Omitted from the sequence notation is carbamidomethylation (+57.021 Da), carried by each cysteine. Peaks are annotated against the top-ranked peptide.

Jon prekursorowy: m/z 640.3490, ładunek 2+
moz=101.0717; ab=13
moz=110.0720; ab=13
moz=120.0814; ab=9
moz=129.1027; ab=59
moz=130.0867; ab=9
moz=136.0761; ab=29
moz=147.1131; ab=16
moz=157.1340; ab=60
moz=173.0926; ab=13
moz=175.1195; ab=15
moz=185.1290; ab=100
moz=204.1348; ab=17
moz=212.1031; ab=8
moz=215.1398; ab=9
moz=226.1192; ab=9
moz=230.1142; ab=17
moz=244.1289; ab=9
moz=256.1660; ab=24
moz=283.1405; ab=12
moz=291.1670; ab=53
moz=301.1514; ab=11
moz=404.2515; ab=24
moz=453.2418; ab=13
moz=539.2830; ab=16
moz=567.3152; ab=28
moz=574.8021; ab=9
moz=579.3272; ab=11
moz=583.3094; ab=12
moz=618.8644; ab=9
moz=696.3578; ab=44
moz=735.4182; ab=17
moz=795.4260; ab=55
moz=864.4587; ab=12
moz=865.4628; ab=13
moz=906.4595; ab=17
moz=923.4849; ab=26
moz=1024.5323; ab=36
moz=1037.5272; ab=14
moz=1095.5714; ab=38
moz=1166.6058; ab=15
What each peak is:
* 147.1131 = y1+ +K
* 204.1348 = y2+ +G
* 291.1670 = y3+ +S
* 404.2515 = y4+ +I
* 567.3152 = y5+ +Y
* 696.3578 = y6+ +E
* 795.4260 = y7+ +V
* 923.4849 = y8+ +Q
* 1024.5323 = y9+ +T
* 1095.5714 = y10+ +A
* 1166.6058 = y11+ +A
* 185.1290 = b2+ +LA
* 256.1660 = b3+ +A
* 129.1027 = y1-H2O+
* 130.0867 = y1-NH3+
* 906.4595 = y8-NH3+
* 453.2418 = y8-H2O++
* 539.2830 = y10-H2O++
* 574.8021 = y11-H2O++
* 157.1340 = a2+
* 173.0926 = int. AT
* 212.1031 = int. TQ-H2O
* 226.1192 = int. AAT-H2O
* 230.1142 = int. TQ
* 244.1289 = int. AAT
* 283.1405 = int. ATQ-H2O
* 301.1514 = int. ATQ
* 101.0717 = imm Q
* 136.0761 = imm Y
Match: LAATQVEYISGK - 99%
Calculated monoisotopic mass: 1278.6820 Da
Mass error: +1.2 ppm
Share of listed intensity explained: 85%
Taxon: Homo sapiens
Measured neutral mass: 1278.683 Da
Order not shown by the fragments: none

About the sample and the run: The sample is from Homo sapiens. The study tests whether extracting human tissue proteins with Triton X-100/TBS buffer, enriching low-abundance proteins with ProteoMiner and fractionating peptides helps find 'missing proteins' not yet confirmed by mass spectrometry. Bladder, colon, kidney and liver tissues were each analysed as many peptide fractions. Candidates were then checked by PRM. Sample conditions: material: bladder tissue; method: LC-MS/MS, Q Exactive HF. The proteins were cleaved with trypsin. The peptide ions were fragmented by HCD.